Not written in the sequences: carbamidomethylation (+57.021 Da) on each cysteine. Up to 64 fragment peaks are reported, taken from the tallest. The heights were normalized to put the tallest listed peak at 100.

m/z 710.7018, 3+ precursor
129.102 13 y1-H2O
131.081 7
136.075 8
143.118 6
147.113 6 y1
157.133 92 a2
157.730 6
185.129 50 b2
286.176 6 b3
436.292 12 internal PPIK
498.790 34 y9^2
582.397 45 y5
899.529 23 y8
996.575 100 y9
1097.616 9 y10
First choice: AITGTTGSGTDATPSETPPIKK
Confidence: 90%
Modifications: none; Formula: C90H152N24O35; Monoisotopic mass: 2129.0852 Da; Error: -0.8 ppm; Explained intensity: 93%; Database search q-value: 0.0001; Measured neutral mass: 2129.084 Da

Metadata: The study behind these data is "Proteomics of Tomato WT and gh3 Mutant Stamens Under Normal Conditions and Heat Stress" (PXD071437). Species sampled: Solanum lycopersicum. Conditions of this sample: strain: Micro-Tom; material: stamens from 10 mm floral buds. The enzyme used for digestion was trypsin. The instrument used was Q Exactive.